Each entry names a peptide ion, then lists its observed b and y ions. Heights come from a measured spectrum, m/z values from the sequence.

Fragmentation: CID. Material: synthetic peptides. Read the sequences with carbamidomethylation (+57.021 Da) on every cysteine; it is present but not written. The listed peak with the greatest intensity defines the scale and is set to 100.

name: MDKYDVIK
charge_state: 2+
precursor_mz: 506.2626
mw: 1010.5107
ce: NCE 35
m_z: [147.1128, 247.0747, 260.1969, 359.2653, 375.1697, 376.6678, 383.2289, 440.7424, 474.2922, 538.2330, 637.3555, 653.2599, 752.3284, 765.4505, 865.4124, 880.4775]
intensity: [9, 17, 12, 49, 11, 2, 78, 28, 34, 8, 100, 46, 27, 69, 58, 55]
ion: ["y1+", "b2+", "y2+", "y3+", "b3+", "b6++", "y6++", "y7++", "y4+", "b4+", "y5+", "b5+", "b6+", "y6+", "b7+", "y7+"]

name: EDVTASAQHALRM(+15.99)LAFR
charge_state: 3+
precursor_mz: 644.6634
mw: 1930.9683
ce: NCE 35
m_z: [197.1159, 245.0768, 322.1874, 327.1756, 344.1452, 393.2245, 405.2262, 445.1929, 461.7682, 470.2120, 497.2867, 506.3085, 516.2300, 562.2725, 565.8162, 603.2620, 629.8455, 640.3231, 653.3439, 665.3641, 674.2991, 708.8801, 744.3986, 770.3828, 794.9225, 802.3577, 809.4451, 844.4567, 879.4356, 922.5291, 939.4166, 993.5662, 1010.4537, 1123.5378, 1130.6251]
intensity: [1, 7, 1, 1, 10, 2, 3, 3, 6, 2, 14, 2, 8, 3, 13, 3, 23, 1, 1, 24, 1, 100, 73, 2, 98, 2, 1, 27, 3, 2, 2, 1, 1, 1, 1]
ion: ["y3++", "b2+", "y2+", "y5++", "b3+", "y3+", "y6++", "b4+", "y7++", "b9++", "y8++", "y4+", "b5+", "b11++", "y9++", "b6+", "y10++", "b12++", "y5+", "y11++", "b7+", "y12++", "y13++", "b14++", "y14++", "b8+", "y6+", "y15++", "b16++", "y7+", "b9+", "y8+", "b10+", "b11+", "y9+"]

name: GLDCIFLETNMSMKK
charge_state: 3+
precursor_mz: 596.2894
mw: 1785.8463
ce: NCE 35
m_z: [171.1128, 247.1438, 275.2078, 286.1397, 406.2483, 420.2093, 446.1704, 484.7306, 493.2803, 541.2726, 559.2545, 614.8069, 624.3207, 671.3489, 706.3229, 738.3637, 751.3642, 808.8777, 819.4069, 820.8777, 839.4114, 865.4197, 948.4495, 968.4540, 1049.4972, 1081.5381, 1163.5402, 1228.6064, 1381.6127, 1512.6531]
intensity: [1, 1, 1, 1, 1, 1, 1, 1, 1, 3, 1, 3, 1, 4, 1, 1, 5, 100, 1, 1, 1, 1, 1, 1, 1, 1, 1, 1, 1, 1]
ion: ["b2+", "y4++", "y2+", "b3+", "y3+", "y7++", "b4+", "y8++", "y4+", "y9++", "b5+", "y10++", "y5+", "y11++", "b6+", "y6+", "y12++", "y13++", "b7+", "b14++", "y7+", "y14++", "b8+", "y8+", "b9+", "y9+", "b10+", "y10+", "b12+", "b13+"]

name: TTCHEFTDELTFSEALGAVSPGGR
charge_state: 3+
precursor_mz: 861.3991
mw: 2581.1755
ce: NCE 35
m_z: [250.5997, 289.1619, 315.1210, 322.1797, 386.2146, 388.6552, 407.2325, 439.1791, 442.7511, 473.2467, 496.6925, 500.1922, 550.7884, 561.2139, 572.3151, 617.7559, 624.3226, 643.3522, 668.2797, 674.8464, 700.3737, 731.3884, 776.3032, 785.3300, 795.9097, 813.4577, 849.8513, 853.4232, 877.3509, 884.4948, 941.9118, 992.3778, 1013.5374, 1042.0026, 1100.5695, 1110.5320, 1121.4204, 1147.5177, 1190.5474, 1234.5045, 1241.0712, 1247.6378, 1348.6855, 1461.7697, 1482.6206, 1569.6526, 1590.8123, 1769.7323, 1882.8164]
intensity: [1, 1, 1, 1, 84, 4, 1, 2, 1, 100, 2, 1, 1, 1, 36, 2, 2, 24, 2, 6, 63, 5, 3, 3, 2, 11, 18, 8, 7, 7, 16, 6, 2, 12, 100, 3, 1, 1, 1, 2, 1, 1, 1, 1, 4, 1, 1, 1, 1]
ion: ["b4++", "y3+", "b5++", "y7++", "y4+", "b6++", "y9++", "b7++", "y10++", "y5+", "b8++", "b4+", "y12++", "b9++", "y6+", "b10++", "y13++", "y7+", "b11++", "y14++", "y8+", "y15++", "b6+", "b13++", "y16++", "y9+", "b14++", "y17++", "b7+", "y10+", "b16++", "b8+", "y11+", "y20++", "y12+", "y21++", "b9+", "b21++", "y22++", "b10+", "y23++", "y13+", "y14+", "y15+", "b12+", "b13+", "y16+", "b15+", "b16+"]

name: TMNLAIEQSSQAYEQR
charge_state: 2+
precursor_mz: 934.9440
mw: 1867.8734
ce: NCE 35
m_z: [303.1775, 347.1384, 432.2201, 460.2224, 484.7253, 531.2595, 595.2834, 613.2758, 644.3436, 666.3206, 669.8179, 761.8784, 773.3862, 794.3792, 818.8999, 881.4112, 884.4202, 901.4448, 968.4432, 988.4768, 1075.5088, 1096.5018, 1203.5674, 1225.5443, 1274.6045, 1338.6284, 1409.6655, 1437.6678, 1522.7496, 1566.7104, 1636.7925, 1694.7690]
intensity: [13, 2, 48, 6, 1, 12, 62, 1, 21, 63, 2, 3, 14, 25, 10, 55, 14, 22, 55, 19, 8, 60, 26, 100, 45, 52, 29, 52, 5, 15, 1, 13]
ion: ["y2+", "b3+", "y3+", "b4+", "y8++", "b5+", "y4+", "y10++", "b6+", "y5+", "y11++", "y13++", "b7+", "y6+", "y14++", "y7+", "y15++", "b8+", "y8+", "b9+", "b10+", "y9+", "b11+", "y10+", "b12+", "y11+", "y12+", "b13+", "y13+", "b14+", "y14+", "b15+"]

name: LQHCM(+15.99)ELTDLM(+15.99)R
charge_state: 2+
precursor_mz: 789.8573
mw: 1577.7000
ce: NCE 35
m_z: [242.1499, 322.1544, 379.2088, 408.1624, 435.2384, 447.2235, 515.2283, 520.7412, 539.2395, 550.2654, 600.7565, 629.2838, 651.3130, 669.2859, 686.2749, 702.8015, 733.3152, 764.3971, 815.3174, 893.4397, 928.4016, 1029.4492, 1040.4751, 1144.4762, 1200.5057, 1257.5602, 1337.5647, 1404.5956, 1465.6233]
intensity: [1, 1, 6, 1, 11, 1, 1, 1, 2, 6, 2, 1, 11, 100, 3, 1, 2, 8, 2, 5, 6, 3, 5, 13, 12, 2, 6, 2, 1]
ion: ["b2+", "y2+", "b3+", "b6++", "y3+", "y7++", "b8++", "y8++", "b4+", "y4+", "y9++", "b10++", "y5+", "y10++", "b5+", "b11++", "y11++", "y6+", "b6+", "y7+", "b7+", "b8+", "y8+", "b9+", "y9+", "b10+", "y10+", "b11+", "y11+"]